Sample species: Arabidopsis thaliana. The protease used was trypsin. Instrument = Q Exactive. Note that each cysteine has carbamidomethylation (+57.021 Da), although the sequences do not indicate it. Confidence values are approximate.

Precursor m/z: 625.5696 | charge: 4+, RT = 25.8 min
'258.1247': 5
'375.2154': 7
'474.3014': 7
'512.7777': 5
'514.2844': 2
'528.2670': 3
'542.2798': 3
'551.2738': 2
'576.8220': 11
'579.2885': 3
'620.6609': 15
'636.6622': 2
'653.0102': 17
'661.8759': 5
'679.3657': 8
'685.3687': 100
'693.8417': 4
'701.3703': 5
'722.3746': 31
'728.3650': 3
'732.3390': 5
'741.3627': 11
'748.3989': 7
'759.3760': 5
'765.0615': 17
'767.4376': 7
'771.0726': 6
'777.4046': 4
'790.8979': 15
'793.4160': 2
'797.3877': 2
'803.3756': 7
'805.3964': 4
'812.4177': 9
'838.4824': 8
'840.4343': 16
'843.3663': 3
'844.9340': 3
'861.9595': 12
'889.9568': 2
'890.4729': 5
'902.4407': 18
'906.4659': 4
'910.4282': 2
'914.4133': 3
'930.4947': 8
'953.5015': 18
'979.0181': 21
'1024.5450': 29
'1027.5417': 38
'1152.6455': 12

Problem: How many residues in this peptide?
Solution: It has 24 residues.

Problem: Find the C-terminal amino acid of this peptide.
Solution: Lysine (K).

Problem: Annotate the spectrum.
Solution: 375.22 (y7-H2O²⁺) | 474.30 (y4) | 512.78 (y10²⁺) | 576.82 (y11²⁺) | 620.66 (y18³⁺) | 653.01 (y19³⁺) | 661.88 (y13²⁺) | 685.37 (y20³⁺) | 767.44 (y7) | 771.07 (y22³⁺) | 812.42 (y16²⁺) | 838.48 (y8) | 861.96 (y17²⁺) | 930.49 (y18²⁺) | 953.50 (y9) | 979.02 (y19²⁺) | 1024.55 (y10) | 1027.54 (y20²⁺) | 1152.65 (y11)

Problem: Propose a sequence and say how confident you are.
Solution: STEQPPHVEGDAVKADAGHVVVEK
Match probability: 0.99
Other candidates: -

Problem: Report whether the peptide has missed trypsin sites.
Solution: n = 1; after K14.